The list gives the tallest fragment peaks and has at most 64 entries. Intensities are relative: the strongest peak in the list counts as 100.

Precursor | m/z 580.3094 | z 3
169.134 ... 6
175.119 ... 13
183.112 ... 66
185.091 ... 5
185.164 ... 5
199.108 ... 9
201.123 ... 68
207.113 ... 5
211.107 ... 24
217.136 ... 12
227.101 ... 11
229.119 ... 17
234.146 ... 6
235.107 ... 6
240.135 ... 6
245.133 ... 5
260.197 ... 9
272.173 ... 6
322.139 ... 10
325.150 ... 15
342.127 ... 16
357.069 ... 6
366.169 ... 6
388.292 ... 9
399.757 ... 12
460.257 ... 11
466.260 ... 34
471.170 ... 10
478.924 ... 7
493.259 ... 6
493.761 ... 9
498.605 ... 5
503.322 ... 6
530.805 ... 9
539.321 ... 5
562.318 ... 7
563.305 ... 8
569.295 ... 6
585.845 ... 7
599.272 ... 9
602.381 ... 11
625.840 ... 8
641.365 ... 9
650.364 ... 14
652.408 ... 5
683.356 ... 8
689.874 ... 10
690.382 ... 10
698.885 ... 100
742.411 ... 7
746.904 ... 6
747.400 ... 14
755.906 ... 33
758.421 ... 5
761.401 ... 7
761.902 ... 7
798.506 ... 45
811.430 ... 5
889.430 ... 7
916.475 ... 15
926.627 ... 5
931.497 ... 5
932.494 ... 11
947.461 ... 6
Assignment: EVNPEDEKPVVDKLK (99%)
PTMs: none | Elemental formula: C76H127N19O27 | Calculated monoisotopic mass: 1737.9149 Da | Intensity explained: 60% | Bonds covered: 9 of 14 | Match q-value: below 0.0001 | Stretches of unproven order: E1-V2, D6-K8, P9-V10, L14-K15
Annotated peaks:
m/z 199.108: internal-PE-CO
m/z 201.123: a(2)
m/z 211.107: b(2)-H2O
m/z 227.101: internal-PE
m/z 229.119: b(2)
m/z 260.197: y(2)
m/z 325.150: b(3)-H2O
m/z 342.127: internal-PED
m/z 388.292: y(3)
m/z 399.757: y(7)^2
m/z 466.260: y(12)^3
m/z 471.170: internal-PEDE
m/z 503.322: y(4)
m/z 539.321: internal-PVVDK
m/z 585.845: y(10)^2
m/z 602.381: y(5)
m/z 641.365: y(11)-H2O^2
m/z 650.364: y(11)^2
m/z 652.408: internal-PVVDKL
m/z 689.874: y(12)-H2O^2
m/z 690.382: y(12)-NH3^2
m/z 698.885: y(12)^2
m/z 746.904: y(13)-H2O^2
m/z 747.400: y(13)-NH3^2
m/z 755.906: y(13)^2
m/z 798.506: y(7)

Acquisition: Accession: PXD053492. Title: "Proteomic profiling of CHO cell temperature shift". The sample is from Cricetulus griseus. Conditions of this sample: strain: CHO-K1 (monoclonal antibody producing); material: cells; medium: SFM-II; treatment: temperature shift to 31 °C. Protease for the digest: trypsin. Acquired on Orbitrap Eclipse with HCD.